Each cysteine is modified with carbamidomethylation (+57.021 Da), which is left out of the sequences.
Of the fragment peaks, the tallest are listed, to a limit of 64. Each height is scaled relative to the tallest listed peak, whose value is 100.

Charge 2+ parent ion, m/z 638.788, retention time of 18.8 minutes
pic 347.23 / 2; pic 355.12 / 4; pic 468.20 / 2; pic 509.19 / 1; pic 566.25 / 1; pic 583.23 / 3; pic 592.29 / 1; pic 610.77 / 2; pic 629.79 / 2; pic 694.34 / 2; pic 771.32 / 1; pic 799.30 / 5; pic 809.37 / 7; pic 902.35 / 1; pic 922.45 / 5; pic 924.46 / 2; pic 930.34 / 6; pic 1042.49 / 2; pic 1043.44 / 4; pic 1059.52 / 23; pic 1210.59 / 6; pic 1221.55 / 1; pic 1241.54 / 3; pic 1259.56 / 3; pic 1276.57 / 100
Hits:
  GCHLDSEMISK (confidence 0.99)
Chemical formula: C51H85N15O19S2
Organism: Flavobacterium johnsoniae
Order not fixed by the main ion series: G1-C2, S6-E7, S10-K11
Peaks accounted for:
  347.23 y(3)+
  694.34 y(6)+
  809.37 y(7)+
  922.45 y(8)+
  1059.52 y(9)+
  355.12 b(3)+
  468.20 b(4)+
  583.23 b(5)+
  799.30 b(7)+
  930.34 b(8)+
  1043.44 b(9)+
  1042.49 y(9)-NH3+
  902.35 a(8)+
  629.79 parent-H2O++
  1276.57 parent+

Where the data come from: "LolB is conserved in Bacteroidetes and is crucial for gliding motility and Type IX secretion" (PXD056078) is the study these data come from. Species of origin: Flavobacterium johnsoniae. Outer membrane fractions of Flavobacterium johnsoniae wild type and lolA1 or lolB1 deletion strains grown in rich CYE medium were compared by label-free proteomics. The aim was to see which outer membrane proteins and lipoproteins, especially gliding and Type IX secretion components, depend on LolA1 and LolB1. Proteolysis: trypsin. Data were collected on timsTOF Pro.